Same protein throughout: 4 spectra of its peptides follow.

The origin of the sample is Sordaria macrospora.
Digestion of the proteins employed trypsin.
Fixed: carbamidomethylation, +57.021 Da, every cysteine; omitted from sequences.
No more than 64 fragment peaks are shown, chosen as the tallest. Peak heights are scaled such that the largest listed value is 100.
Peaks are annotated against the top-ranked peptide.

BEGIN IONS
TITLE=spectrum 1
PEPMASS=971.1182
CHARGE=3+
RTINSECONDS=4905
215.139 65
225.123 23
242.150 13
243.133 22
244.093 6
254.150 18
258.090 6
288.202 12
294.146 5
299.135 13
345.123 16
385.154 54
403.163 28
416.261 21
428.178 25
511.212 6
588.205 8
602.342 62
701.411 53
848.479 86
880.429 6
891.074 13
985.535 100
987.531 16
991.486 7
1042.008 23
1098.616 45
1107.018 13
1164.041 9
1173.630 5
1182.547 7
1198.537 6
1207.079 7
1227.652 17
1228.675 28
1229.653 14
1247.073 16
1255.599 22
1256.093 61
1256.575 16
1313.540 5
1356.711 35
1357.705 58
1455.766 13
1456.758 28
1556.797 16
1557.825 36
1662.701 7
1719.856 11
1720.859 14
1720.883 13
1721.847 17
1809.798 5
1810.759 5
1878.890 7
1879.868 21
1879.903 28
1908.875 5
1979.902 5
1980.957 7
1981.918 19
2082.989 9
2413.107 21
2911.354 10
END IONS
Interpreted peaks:
* 985.535 = y7
* 848.479 = y6
* 215.139 = a2
* 602.342 = y4
* 1357.705 = y10+i
* 385.154 = b3-H2O
* 701.411 = y5
* 1098.616 = y8
* 1356.711 = y10
* 1879.903 = y14
* 403.163 = b3
* 428.178 = internal PSNE
* 225.123 = b2-H2O
* 243.133 = b2
* 416.261 = y3
* 1721.847 = y13+2i
* 1227.652 = y9
* 1556.797 = y12
* 345.123 = internal CPS
* 1720.859 = y13+i
* 242.150 = internal QI
* 299.135 = internal PSN
* 1455.766 = y11
* 288.202 = y2
* 1719.856 = y13
* 1980.957 = y15
* 258.090 = internal CP
* 244.093 = internal NE
Top hit: EICPSNETTCYTVEELHFVWQIR
Confidence: secure
Next best: nothing close

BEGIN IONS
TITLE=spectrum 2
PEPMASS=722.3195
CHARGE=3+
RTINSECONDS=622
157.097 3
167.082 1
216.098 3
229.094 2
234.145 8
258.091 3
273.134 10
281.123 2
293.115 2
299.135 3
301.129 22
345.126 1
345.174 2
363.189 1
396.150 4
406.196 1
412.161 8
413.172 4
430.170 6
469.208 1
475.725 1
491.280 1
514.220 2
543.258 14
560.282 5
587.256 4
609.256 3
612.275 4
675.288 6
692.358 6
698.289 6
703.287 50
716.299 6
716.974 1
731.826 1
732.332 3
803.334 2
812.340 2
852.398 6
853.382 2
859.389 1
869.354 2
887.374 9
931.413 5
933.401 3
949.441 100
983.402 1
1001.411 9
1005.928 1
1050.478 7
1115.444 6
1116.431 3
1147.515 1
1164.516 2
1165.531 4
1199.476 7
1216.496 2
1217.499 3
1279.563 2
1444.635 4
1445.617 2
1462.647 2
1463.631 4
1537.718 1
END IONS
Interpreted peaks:
* 949.441 = y8
* 703.287 = b5
* 301.129 = b2
* 543.258 = b4
* 273.134 = a2
* 1001.411 = b8
* 887.374 = b7
* 234.145 = y2
* 412.161 = b3-H2O
* 1199.476 = b10-NH3
* 1050.478 = y9
* 430.170 = b3
* 692.358 = y6
* 1115.444 = b9
* 675.288 = a5
* 852.398 = y7
* 716.299 = internal PCSNKE
* 931.413 = y8-H2O
* 587.256 = internal PCSNK
* 1444.635 = y13-H2O
* 1217.499 = b10+i
* 216.098 = internal NT
* 299.135 = internal PSN
* 258.091 = internal CP
* 869.354 = b7-H2O
* 1216.496 = b10
* 281.123 = internal PSN-H2O
* 293.115 = internal YE
* 514.220 = internal PSNNT
* 1445.617 = y13-NH3
* 803.334 = y14-NH3^2
* 1164.516 = y10
* 1462.647 = y13
* 345.174 = y3-H2O
* 229.094 = internal NN
* 1147.515 = y10-NH3
* 731.826 = y13^2
* 983.402 = b8-H2O
* 491.280 = y4
* 1005.928 = y17-NH3^2
* 859.389 = y15-H2O^2
* 363.189 = y3
* 406.196 = internal YEL
Top hit: HYELCPSNNTPCSNKESK
Confidence: secure
Next best: nothing close

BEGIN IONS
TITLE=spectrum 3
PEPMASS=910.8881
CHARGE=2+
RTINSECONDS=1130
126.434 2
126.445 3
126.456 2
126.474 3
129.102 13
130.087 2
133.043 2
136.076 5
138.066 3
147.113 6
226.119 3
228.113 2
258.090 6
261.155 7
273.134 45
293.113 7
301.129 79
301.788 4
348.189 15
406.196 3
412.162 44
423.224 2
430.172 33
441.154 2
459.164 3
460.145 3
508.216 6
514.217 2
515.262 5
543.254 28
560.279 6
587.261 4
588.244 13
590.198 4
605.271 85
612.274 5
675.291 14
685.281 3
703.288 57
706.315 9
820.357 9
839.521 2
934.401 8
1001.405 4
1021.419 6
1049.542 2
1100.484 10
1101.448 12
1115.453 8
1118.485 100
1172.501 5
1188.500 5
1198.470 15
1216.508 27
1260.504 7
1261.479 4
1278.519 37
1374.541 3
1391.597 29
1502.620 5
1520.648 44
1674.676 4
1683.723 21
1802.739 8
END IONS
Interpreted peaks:
* 1118.485 = y10
* 605.271 = y5
* 301.129 = b2
* 703.288 = b5
* 273.134 = a2
* 412.162 = b3-H2O
* 1520.648 = y13
* 1278.519 = y11
* 430.172 = b3
* 1391.597 = y12
* 543.254 = b4
* 1216.508 = b10
* 1683.723 = y14
* 348.189 = y3
* 675.291 = a5
* 129.102 = y1-H2O
* 588.244 = y5-NH3
* 1101.448 = y10-NH3
* 1100.484 = y10-H2O
* 706.315 = y6
* 820.357 = y7
* 934.401 = y8
* 1115.453 = b9
* 293.113 = internal YE
* 261.155 = y2
* 1260.504 = y11-H2O
* 258.090 = internal CP
* 1021.419 = y9
* 147.113 = y1
* 508.216 = y4
* 136.076 = imm. Y
* 1502.620 = y13-H2O
* 515.262 = a4
* 1188.500 = a10
* 587.261 = y5-H2O
* 1001.405 = b8
* 1674.676 = b14
* 1261.479 = y11-NH3
* 406.196 = internal YEL
* 459.164 = internal CPSN
* 685.281 = b5-H2O
* 130.087 = y1-NH3
* 133.043 = imm. C(cam)
Top hit: HYELCPSNNTPCSNK
Confidence: secure
Next best: nothing close

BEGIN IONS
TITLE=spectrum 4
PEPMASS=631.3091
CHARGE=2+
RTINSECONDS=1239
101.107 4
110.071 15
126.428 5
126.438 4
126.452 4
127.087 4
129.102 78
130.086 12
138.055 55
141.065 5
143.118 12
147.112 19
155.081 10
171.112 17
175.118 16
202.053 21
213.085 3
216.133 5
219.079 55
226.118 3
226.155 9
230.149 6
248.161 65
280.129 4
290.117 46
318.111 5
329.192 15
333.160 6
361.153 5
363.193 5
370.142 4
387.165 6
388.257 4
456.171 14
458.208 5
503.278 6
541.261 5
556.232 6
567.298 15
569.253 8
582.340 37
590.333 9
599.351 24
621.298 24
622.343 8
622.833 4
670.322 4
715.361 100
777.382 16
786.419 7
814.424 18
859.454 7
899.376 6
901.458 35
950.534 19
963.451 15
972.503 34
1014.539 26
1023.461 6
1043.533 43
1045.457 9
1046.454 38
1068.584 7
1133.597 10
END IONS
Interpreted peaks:
* 715.361 = y6
* 129.102 = y1-H2O
* 219.079 = b2
* 290.117 = b3
* 1043.533 = y10
* 901.458 = y8
* 972.503 = y9
* 147.112 = y1
* 814.424 = y7
* 456.171 = internal PDDQ
* 130.086 = y1-NH3
* 155.081 = b2-CH4SO
* 569.253 = internal PDDQI
* 333.160 = a4
* 503.278 = y4
* 361.153 = b4
* 388.257 = y3
* 101.107 = imm. K
* 226.118 = b3-CH4SO
Top hit: AM[+15.9949]AASVPDDQIK
Confidence: secure
Next best: nothing close
Probable co-eluting peptide: VAEGEGVYEPGR (2+, m/z 631.80): b2 171.112, y1 175.118, y3 329.192, y5 621.298, y7 777.382, y9 963.451

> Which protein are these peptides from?
Uncharacterized protein (SMACR_05495, A0A8S8ZTU5).

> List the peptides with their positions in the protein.
AMAASVPDDQIK (75-86), EICPSNETTCYTVEELHFVWQIR (107-129), HYELCPSNNTPCSNK (167-181), HYELCPSNNTPCSNKESK (167-184).

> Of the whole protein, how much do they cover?
12% of the protein: 53 of 425 residues.